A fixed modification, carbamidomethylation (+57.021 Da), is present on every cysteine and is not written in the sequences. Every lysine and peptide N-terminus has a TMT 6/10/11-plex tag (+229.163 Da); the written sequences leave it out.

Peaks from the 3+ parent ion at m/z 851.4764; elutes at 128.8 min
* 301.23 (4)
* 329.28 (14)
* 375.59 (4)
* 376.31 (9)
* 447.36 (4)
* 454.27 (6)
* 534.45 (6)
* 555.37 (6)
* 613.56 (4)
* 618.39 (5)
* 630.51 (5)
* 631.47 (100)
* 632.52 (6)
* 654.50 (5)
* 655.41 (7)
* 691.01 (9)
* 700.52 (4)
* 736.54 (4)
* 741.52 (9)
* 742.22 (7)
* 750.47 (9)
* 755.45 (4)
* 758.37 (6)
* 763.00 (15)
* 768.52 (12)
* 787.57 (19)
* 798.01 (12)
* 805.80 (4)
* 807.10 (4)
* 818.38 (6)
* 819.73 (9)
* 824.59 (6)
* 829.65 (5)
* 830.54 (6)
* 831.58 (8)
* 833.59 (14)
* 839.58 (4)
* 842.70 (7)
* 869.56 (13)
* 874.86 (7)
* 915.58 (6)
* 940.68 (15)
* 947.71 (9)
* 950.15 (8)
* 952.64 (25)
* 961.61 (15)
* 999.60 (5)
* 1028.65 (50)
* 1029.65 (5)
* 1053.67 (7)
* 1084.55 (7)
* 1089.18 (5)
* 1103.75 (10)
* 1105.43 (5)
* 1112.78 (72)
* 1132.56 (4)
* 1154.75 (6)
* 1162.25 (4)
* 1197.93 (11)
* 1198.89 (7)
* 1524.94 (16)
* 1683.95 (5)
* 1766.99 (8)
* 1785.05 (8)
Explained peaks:
  301.23 a1
  329.28 b1
  376.31 y1
  447.36 y2
  534.45 y3
  555.37 b3
  631.47 y4
  632.52 y4 M+1
  654.50 b4
  691.01 b11-H2O^2
  741.52 b12-H2O^2
  750.47 b12^2 or y5-H2O
  755.45 b5
  763.00 y13^2
  768.52 y5
  798.01 b13-H2O^2
  807.10 b13^2
  819.73 y14^2
  833.59 b14-H2O^2
  842.70 b14^2
  869.56 y6
  915.58 b6
  940.68 y7
  950.15 y16^2
  952.64 b16-H2O^2
  961.61 b16^2
  999.60 y17^2
  1028.65 b7
  1029.65 b7 M+1
  1089.18 b19^2
  1103.75 y19-H2O^2
  1112.78 y19^2
  1154.75 y9
  1524.94 y13
  1683.95 b14
  1766.99 b15-H2O
  1785.05 b15
Possible identities:
1. VPEVTCIPTTATLATHPSAK [near certain]
PTMs: only the fixed ones
Formula: C107[13C]8H192N26[15N]2O34S
Monoisotopic mass: 2551.4086 Da
Intensity explained: 76%
Protein match: Zinc fingers and homeoboxes protein 3 (ZHX3, Q9H4I2)
Position in protein: 582-601
Protein's organism: Homo sapiens
Observed mass: 2551.407 Da

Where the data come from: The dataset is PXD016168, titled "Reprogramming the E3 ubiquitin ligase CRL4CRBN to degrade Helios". The sample was obtained from Homo sapiens. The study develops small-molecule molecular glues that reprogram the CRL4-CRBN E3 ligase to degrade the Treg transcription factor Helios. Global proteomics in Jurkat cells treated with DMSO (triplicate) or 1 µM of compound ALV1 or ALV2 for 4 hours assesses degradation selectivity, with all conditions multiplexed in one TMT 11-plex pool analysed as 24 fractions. Recorded for this sample: run type: fraction series; strain: Jurkat; material: cells; health: T-cell acute lymphoblastic leukemia cell line; time: 4 hours; tmt channels: vehicle (DMSO) x3, ALV1 1 µM, ALV2 1 µM; fraction: 14. Cleaved with trypsin. Acquired on Orbitrap Fusion Lumos with CID. Fragment m/z values are accurate only to about 0.5.